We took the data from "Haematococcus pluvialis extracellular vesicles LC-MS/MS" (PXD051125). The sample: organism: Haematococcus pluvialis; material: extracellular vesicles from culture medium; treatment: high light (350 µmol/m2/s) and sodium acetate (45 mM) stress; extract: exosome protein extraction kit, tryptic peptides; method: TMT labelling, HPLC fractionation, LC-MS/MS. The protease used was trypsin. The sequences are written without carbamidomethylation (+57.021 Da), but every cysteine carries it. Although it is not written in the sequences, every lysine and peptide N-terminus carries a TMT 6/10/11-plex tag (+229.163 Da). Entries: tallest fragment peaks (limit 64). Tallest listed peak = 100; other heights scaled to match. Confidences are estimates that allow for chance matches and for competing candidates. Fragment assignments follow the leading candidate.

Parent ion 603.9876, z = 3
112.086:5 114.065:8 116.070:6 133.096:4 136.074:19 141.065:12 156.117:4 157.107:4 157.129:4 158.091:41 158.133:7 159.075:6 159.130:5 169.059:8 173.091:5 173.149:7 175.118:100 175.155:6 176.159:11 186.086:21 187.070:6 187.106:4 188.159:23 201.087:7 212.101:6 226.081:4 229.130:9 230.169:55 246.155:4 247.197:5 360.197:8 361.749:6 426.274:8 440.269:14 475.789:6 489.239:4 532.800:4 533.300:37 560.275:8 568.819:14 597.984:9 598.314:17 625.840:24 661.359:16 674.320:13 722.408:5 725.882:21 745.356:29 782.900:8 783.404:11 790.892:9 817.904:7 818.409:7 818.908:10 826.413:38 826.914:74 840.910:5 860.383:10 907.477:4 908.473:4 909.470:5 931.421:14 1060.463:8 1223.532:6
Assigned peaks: y1 = 175.118; y2 = 246.155; y3 = 360.197; y4 = 489.239; y5 = 560.275; y6 = 674.320; y7 = 745.356; y8 = 860.383; y9 = 931.421; y10 = 1060.463; y11 = 1223.532; b3++ = 440.269; b4++ = 475.789; b5++ = 533.300; b6++ = 568.819; b7++ = 625.840; b8++ = 661.359; b9++ = 725.882; b10++ = 782.900; y1-H2O = 157.107; y1-NH3 = 158.091; y2-NH3 = 229.130; p-H2O+++ = 597.984; p-NH3+++ = 598.314; internal AD-CO = 159.075; internal EA-CO = 173.091; internal AN = 186.086; internal AD = 187.070; internal EA = 201.087; imm. R-NH3 = 112.086; imm. Y = 136.074; intact tag = 230.169; b10++ isotope = 783.404
Likeliest peptide: KYEADANAENAR, 0.99
Mods: only the fixed ones; Share of listed intensity explained: 64%; Cleavages seen: 11 of 11; Measured neutral mass: 1808.941 Da; Residues the ladder does not order: none